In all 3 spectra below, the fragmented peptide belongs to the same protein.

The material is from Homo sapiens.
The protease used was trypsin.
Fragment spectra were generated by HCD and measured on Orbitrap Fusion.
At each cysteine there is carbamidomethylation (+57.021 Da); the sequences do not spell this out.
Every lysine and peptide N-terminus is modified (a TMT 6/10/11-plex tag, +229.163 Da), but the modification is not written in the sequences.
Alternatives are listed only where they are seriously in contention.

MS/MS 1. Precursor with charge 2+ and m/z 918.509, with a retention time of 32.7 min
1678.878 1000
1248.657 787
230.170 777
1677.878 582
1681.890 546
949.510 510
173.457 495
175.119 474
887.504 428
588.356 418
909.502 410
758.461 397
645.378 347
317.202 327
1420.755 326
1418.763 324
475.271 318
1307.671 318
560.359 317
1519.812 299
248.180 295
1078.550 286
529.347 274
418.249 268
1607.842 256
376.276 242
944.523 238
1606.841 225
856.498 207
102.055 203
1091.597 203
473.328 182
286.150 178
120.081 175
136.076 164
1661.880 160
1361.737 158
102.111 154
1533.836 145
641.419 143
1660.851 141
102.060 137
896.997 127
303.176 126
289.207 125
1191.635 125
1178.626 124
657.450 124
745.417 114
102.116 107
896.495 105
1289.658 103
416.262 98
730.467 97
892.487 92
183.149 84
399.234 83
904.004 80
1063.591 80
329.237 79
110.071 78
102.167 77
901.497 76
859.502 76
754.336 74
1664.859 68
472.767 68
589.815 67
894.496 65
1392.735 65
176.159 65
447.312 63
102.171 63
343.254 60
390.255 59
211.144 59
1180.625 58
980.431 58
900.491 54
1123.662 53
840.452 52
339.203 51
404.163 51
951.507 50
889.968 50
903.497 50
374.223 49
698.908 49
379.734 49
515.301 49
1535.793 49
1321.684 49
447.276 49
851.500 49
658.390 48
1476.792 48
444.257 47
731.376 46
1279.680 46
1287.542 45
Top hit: STGIGIEGFSELIQR
Assignment confidence: confident
Also possible: none close
Peaks accounted for: 175.119 (y1+), 303.176 (y2+), 416.262 (y3+), 529.347 (y4+), 658.390 (y5+), 745.417 (y6+), 892.487 (y7+), 949.510 (y8+), 1078.550 (y9+), 1191.635 (y10+), 1248.657 (y11+), 1361.737 (y12+), 1418.763 (y13+), 1519.812 (y14+), 317.202 (b1+), 418.249 (b2+), 475.271 (b3+), 588.356 (b4+), 645.378 (b5+), 758.461 (b6+), 887.504 (b7+), 944.523 (b8+), 1091.597 (b9+), 1178.626 (b10+), 1307.671 (b11+), 1420.755 (b12+), 1533.836 (b13+), 1661.880 (b14+), 286.150 (y2-NH3+), 399.234 (y3-NH3+), 1289.658 (b11-H2O+), 289.207 (a1+), 390.255 (a2+), 447.276 (a3+), 560.359 (a4+), 730.467 (a6+), 1063.591 (a9+), 1279.680 (a11+), 909.502 (p-H2O++), 102.055 (immonium E), 120.081 (immonium F), 230.170 (intact tag)

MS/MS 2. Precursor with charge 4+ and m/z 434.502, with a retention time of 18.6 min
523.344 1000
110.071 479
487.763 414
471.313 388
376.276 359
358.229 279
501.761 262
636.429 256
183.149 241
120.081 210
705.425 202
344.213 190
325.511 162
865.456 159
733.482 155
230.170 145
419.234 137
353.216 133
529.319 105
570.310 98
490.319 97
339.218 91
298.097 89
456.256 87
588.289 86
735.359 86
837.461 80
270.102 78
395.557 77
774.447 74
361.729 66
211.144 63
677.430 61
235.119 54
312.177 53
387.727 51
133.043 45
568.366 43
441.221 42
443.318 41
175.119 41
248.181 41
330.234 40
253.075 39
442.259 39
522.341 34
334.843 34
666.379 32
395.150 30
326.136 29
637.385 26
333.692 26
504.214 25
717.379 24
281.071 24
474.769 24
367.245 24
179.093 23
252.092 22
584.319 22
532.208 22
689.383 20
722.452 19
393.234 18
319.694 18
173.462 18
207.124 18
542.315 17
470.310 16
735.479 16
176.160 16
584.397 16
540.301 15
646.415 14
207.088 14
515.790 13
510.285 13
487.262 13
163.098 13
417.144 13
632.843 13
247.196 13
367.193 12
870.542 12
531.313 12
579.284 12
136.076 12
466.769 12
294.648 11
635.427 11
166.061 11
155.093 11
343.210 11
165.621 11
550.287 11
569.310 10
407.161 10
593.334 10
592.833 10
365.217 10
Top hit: QLPHCHPLFK
Assignment confidence: confident
Also possible: none close
Peaks accounted for: 376.276 (y1+), 523.344 (y2+), 636.429 (y3+), 733.482 (y4+), 367.245 (y4++), 870.542 (y5+), 515.790 (y6++), 584.319 (y7++), 632.843 (y8++), 689.383 (y9++), 358.229 (b1+), 471.313 (b2+), 568.366 (b3+), 705.425 (b4+), 353.216 (b4++), 865.456 (b5+), 501.761 (b6++), 334.843 (b6+++), 550.287 (b7++), 367.193 (b7+++), 344.213 (b4-H2O++), 330.234 (a1+), 443.318 (a2+), 677.430 (a4+), 837.461 (a5+), 183.149 (LP-CO internal), 207.124 (PH-CO internal), 211.144 (LP internal), 235.119 (PH internal), 270.102 (HC-CO internal), 298.097 (HC internal), 395.150 (PHC internal), 532.208 (PHCH internal), 110.071 (immonium H), 120.081 (immonium F), 133.043 (immonium C(cam)), 230.170 (intact tag)
Likely also present: LADHFGGK, charge 3, m/z 434.92; its peaks: 490.319 (y3+), 529.319 (b3+), 637.385 (y4+), 666.379 (b4+), 774.447 (y5+)

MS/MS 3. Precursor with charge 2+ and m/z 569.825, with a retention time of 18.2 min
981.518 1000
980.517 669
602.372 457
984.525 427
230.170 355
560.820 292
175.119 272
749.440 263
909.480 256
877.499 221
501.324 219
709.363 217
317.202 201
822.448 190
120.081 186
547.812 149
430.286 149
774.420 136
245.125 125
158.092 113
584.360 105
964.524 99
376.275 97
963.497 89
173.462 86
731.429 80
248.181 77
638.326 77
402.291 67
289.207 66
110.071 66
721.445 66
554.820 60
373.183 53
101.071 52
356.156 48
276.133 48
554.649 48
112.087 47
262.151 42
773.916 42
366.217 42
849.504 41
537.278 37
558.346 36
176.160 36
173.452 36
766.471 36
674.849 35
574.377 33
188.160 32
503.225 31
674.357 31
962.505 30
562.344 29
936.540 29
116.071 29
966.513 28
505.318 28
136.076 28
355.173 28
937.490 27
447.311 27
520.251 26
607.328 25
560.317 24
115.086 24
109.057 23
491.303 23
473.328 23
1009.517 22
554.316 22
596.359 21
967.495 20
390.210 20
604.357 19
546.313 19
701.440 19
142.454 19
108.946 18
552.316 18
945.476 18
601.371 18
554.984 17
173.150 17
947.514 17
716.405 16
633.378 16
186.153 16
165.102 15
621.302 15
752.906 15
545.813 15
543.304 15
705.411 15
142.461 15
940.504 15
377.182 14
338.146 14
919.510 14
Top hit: SIATFQSR
Assignment confidence: confident
Also possible: none close
Peaks accounted for: 175.119 (y1+), 262.151 (y2+), 390.210 (y3+), 537.278 (y4+), 638.326 (y5+), 709.363 (y6+), 822.448 (y7+), 317.202 (b1+), 430.286 (b2+), 501.324 (b3+), 602.372 (b4+), 749.440 (b5+), 877.499 (b6+), 964.524 (b7+), 158.092 (y1-NH3+), 245.125 (y2-NH3+), 373.183 (y3-NH3+), 520.251 (y4-NH3+), 621.302 (y5-NH3+), 584.360 (b4-H2O+), 731.429 (b5-H2O+), 289.207 (a1+), 402.291 (a2+), 473.328 (a3+), 574.377 (a4+), 721.445 (a5+), 849.504 (a6+), 936.540 (a7+), 560.820 (p-H2O++), 276.133 (FQ internal), 377.182 (TFQ internal), 101.071 (immonium Q), 112.087 (immonium R-NH3), 120.081 (immonium F), 230.170 (intact tag)

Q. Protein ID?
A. Polyunsaturated fatty acid lipoxygenase ALOX15B (ALOX15B, O15296).

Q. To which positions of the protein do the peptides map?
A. QLPHCHPLFK (391-400), STGIGIEGFSELIQR (430-444), SIATFQSR (636-643).

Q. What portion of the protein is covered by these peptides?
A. Covered residues: 33/676 (5%).